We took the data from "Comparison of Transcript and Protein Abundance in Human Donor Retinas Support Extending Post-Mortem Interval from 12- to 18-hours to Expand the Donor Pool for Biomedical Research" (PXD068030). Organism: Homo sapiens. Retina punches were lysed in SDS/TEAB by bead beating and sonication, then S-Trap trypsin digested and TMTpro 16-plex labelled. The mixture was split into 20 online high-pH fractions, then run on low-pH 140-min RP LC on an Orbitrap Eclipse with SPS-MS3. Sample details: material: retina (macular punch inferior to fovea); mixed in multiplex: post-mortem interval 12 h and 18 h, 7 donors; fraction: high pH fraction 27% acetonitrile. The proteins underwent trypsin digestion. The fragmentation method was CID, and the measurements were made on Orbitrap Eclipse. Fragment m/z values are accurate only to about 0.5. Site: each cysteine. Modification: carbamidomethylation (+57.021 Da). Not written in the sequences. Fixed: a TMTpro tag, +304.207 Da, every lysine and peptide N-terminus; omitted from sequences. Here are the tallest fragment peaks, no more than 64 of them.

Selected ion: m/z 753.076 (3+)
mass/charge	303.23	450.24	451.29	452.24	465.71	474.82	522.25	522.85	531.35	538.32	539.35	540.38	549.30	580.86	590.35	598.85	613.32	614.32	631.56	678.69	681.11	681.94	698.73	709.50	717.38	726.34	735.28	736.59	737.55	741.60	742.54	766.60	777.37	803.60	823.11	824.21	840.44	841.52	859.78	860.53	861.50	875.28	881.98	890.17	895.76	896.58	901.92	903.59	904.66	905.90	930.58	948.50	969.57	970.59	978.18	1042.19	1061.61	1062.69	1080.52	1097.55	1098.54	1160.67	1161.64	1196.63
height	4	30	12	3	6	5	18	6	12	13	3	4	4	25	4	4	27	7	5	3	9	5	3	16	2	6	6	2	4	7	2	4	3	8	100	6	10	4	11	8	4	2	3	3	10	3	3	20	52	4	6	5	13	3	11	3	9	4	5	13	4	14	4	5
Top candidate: ILSNESLVQENLYFQR
Posterior probability: 0.99
Lower-ranked matches: -
Chemical formula: C95[13C]7H162N24[15N]2O31; Explained intensity: 69%; Bonds covered: 11 of 15; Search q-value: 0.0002; Source protein: Protein-arginine deiminase type-2 (PADI2, Q9Y2J8); Residues: 531-546; Precursor neutral mass: 2256.206 Da; Stretches of unproven order: I1-L2, S3-S6
Marked peaks:
823.11,b12(2+)
904.66,b13(2+)
450.24,y3
613.32,y4
580.86,b8(2+)
709.50,b10(2+)
1160.67,b8
1097.55,y8
969.57,y7
451.29,y3 M+1
531.35,b2
978.18,b14(2+)
895.76,b13-18(2+)
840.44,y6
1061.61,b7
614.32,y4 M+1
930.58,b6-18
726.34,y5
1196.63,y9
1080.52,y8-17
948.50,b6
1062.69,b7 M+1
841.52,y6 M+1
549.30,y8(2+)
766.60,b11(2+)
598.85,y9(2+)
1161.64,b8 M+1
1098.54,y8 M+1
303.23,y2
970.59,y7 M+1
1042.19,b15(2+)